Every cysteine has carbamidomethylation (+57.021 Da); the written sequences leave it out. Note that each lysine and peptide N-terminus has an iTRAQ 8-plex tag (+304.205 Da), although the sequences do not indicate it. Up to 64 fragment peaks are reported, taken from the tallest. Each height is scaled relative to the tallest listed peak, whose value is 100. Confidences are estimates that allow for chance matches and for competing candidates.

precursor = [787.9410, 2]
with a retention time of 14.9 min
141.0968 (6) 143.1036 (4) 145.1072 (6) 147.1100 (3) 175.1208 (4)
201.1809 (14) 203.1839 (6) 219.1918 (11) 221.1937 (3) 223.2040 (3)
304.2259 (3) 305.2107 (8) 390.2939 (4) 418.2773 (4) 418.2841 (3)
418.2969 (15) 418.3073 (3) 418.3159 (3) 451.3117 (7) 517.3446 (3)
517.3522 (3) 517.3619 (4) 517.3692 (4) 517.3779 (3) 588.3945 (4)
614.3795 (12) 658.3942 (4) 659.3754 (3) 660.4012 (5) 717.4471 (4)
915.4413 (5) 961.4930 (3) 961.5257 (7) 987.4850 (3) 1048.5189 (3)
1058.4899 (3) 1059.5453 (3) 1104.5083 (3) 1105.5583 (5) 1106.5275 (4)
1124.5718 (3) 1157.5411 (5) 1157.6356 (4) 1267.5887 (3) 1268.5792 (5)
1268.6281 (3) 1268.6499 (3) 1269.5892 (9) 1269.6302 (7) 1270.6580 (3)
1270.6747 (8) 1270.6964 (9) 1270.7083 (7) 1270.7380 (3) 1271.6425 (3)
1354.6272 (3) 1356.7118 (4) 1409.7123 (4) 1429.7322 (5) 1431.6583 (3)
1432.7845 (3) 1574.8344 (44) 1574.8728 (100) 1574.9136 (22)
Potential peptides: {"LVAEEDYK": "high"}
Formula: C57[13C]14H115N15[15N]2O22
Calculated monoisotopic mass: 1573.8813 Da
Precursor error: -8.8 ppm
Residues whose order the peaks leave open: E5-D6
Matched peaks:
141.0968 (6)(none) 143.1036 (4)(none) 145.1072 (6)(none) 147.1100 (3)(none) 175.1208 (4)(none)
201.1809 (14)(none) 203.1839 (6)(none) 219.1918 (11)(none) 221.1937 (3)(none) 223.2040 (3)(none)
304.2259 (3)(none) 305.2107 (8)(whole tag) 390.2939 (4)(a(1)+) 418.2773 (4)(none) 418.2841 (3)(none)
418.2969 (15)(b(1)+) 418.3073 (3)(none) 418.3159 (3)(none) 451.3117 (7)(y(1)+) 517.3446 (3)(none)
517.3522 (3)(none) 517.3619 (4)(b(2)+) 517.3692 (4)(none) 517.3779 (3)(none) 588.3945 (4)(b(3)+)
614.3795 (12)(y(2)+) 658.3942 (4)(none) 659.3754 (3)(none) 660.4012 (5)(none) 717.4471 (4)(b(4)+)
915.4413 (5)(none) 961.4930 (3)(none) 961.5257 (7)(b(6)+) 987.4850 (3)(y(5)+) 1048.5189 (3)(none)
1058.4899 (3)(none) 1059.5453 (3)(none) 1104.5083 (3)(none) 1105.5583 (5)(none) 1106.5275 (4)(none)
1124.5718 (3)(b(7)+) 1157.5411 (5)(none) 1157.6356 (4)(none) 1267.5887 (3)(none) 1268.5792 (5)(none)
1268.6281 (3)(none) 1268.6499 (3)(none) 1269.5892 (9)(none) 1269.6302 (7)(none) 1270.6580 (3)(none)
1270.6747 (8)(none) 1270.6964 (9)(none) 1270.7083 (7)(none) 1270.7380 (3)(none) 1271.6425 (3)(none)
1354.6272 (3)(none) 1356.7118 (4)(none) 1409.7123 (4)(none) 1429.7322 (5)(none) 1431.6583 (3)(none)
1432.7845 (3)(none) 1574.8344 (44)(none) 1574.8728 (100)(parent+) 1574.9136 (22)(none)

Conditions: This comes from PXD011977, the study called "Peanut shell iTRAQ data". Species: Arachis hypogaea. Conditions of this sample: run type: fraction series; material: shell; extract: high-pH reversed-phase peptide fraction; itraq channels: mixed treatment conditions. Peptides were generated by digestion with trypsin. The mass spectrometer was TripleTOF 5600.